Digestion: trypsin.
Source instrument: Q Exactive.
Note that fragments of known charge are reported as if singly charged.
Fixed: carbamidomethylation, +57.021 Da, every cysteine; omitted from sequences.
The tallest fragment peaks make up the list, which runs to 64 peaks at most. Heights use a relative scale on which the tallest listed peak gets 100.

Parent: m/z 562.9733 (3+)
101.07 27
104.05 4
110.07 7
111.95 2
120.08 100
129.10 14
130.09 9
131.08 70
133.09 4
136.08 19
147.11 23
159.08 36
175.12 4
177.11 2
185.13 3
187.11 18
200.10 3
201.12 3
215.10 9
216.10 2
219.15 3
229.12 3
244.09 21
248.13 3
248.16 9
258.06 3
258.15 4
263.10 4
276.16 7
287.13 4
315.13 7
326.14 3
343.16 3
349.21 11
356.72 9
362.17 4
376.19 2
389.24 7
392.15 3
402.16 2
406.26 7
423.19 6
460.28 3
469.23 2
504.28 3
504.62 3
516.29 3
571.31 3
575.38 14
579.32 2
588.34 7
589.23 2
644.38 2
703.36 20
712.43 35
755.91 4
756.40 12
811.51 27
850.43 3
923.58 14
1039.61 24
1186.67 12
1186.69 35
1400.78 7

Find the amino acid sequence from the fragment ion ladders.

In neutral form, the 3+ precursor at m/z 562.9733 has a mass of 1685.898 Da.

y series, read from the C-terminus, starting from water plus a proton (19.018):
y1 147.11: +128.09 = K
y2 248.16: +101.05 = T
y3 349.21: +101.05 = T
y5 575.38: +226.17 = a gap consistent with L/I + L/I
y6 712.43: +137.05 = H
y7 811.51: +99.08 = V
y9 1039.61: +228.10 = tentatively D + L/I, or E + V, or M + P, or N + N, order unknown
y10 1186.69: +147.08 = F
y12 1400.78: +214.09 = tentatively D + V, order unknown
What remains between the final y ion and the whole peptide (MH+)? 286.13 = an unassigned stretch

b series | from N-terminus | start H+ (1.007):
b2 159.08: +158.07 = tentatively A + S, or G + T, order unknown
b3 287.13: +128.05 = Q
b4 402.16: +115.03 = D

Across the two ladders, b 402.16 to the complement of y 1186.69: 99.06 = V

Together the steps give {158.07}QDVF{228.10}VH{226.17}TTK, with each open stretch written as its mass.

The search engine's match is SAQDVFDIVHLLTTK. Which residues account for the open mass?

The gap of 158.07 is SA, calculated 158.069.
The gap of 228.10 is DI, calculated 228.111.
The gap of 226.17 is LL, calculated 226.168.
Its calculated mass is 1685.899 Da, and the precursor gives 1685.898.

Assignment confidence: 0.99
Annotation: y1 147.11, y2 248.16, y3 349.21, y5 575.38, y6 712.43, y6++ 356.72, y7 811.51, y7++ 406.26, y9 1039.61, y10 1186.69, y12 1400.78, b2 159.08, b3 287.13, b4 402.16, y1-H2O 129.10, y1-NH3 130.09, y13-H2O++ 755.91, y13-NH3++ 756.40, a2 131.08, internal-DV-CO 187.11, internal-AQ 200.10, internal-DI-CO 201.12, internal-DV 215.10, internal-QD-CO 216.10, internal-DI 229.12, internal-QD 244.09, internal-FD 263.10, internal-AQD 315.13, internal-QDV 343.16, internal-DVF 362.17, internal-FDI 376.19, immonium Q 101.07, immonium H 110.07, immonium F 120.08